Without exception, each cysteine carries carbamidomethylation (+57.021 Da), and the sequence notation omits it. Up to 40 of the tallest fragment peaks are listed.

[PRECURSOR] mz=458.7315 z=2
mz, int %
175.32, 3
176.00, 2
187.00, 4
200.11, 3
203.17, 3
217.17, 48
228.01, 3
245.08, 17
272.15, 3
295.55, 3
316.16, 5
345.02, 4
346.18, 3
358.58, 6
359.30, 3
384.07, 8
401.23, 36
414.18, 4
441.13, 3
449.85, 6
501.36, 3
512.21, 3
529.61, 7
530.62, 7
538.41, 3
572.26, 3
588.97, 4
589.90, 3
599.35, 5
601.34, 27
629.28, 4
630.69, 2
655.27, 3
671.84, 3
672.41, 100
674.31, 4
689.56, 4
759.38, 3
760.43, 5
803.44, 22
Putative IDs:
  LMAAEPER (very high, 99%)
PTMs: none; Molecular formula: C38H65N11O13S; Calculated monoisotopic mass: 915.4484 Da; Precursor error: +0.0 ppm; Share of listed intensity explained: 68%; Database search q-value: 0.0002; Source protein: Protein HGH1 homolog (Hgh1, Q8C3I8); Residues: 152-159; Stretches of unproven order: A4-E5, P6-R8
Fragment ions: 217.17 -> a2 | 245.08 -> b2 | 316.16 -> b3 | 359.30 -> a4 | 401.23 -> y3 | 512.21 -> y4-H2O | 601.34 -> y5 | 672.41 -> y6 | 803.44 -> y7

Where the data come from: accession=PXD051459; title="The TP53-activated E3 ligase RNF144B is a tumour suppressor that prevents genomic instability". In terms of species, the sample is from Mus musculus. Digestion was done with trypsin. Note that the data were acquired on Orbitrap Eclipse with HCD fragmentation. The fragment scans are low resolution (about ±0.5 m/z).